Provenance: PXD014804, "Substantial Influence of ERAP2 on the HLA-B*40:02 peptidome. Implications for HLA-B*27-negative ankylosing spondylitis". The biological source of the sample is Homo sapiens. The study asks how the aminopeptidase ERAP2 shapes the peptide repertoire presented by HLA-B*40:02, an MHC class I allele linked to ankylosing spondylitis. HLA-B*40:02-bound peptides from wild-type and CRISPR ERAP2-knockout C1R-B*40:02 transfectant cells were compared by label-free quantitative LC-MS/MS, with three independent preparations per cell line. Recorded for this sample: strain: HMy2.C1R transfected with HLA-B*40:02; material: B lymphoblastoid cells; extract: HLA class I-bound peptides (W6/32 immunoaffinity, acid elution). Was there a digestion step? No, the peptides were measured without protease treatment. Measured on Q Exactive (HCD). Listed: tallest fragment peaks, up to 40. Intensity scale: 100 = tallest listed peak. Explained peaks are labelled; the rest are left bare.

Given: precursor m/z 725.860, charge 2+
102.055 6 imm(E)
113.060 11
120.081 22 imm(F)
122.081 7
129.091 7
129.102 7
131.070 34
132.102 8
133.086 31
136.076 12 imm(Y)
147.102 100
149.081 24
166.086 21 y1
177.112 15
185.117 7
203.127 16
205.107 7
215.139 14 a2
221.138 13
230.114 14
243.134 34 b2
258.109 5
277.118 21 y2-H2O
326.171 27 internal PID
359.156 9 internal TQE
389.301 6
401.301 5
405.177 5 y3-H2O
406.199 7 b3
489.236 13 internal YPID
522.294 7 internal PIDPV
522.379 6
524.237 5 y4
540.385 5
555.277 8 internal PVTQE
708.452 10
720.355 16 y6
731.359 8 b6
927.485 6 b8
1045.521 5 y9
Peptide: IEYPIDPVTQEF
Assignment confidence: probable, 90%
Alternatives: -
Molecular formula: C68H99N13O22
Calculated mass: 1449.7028 Da
Backbone bonds with an ion: 5 of 11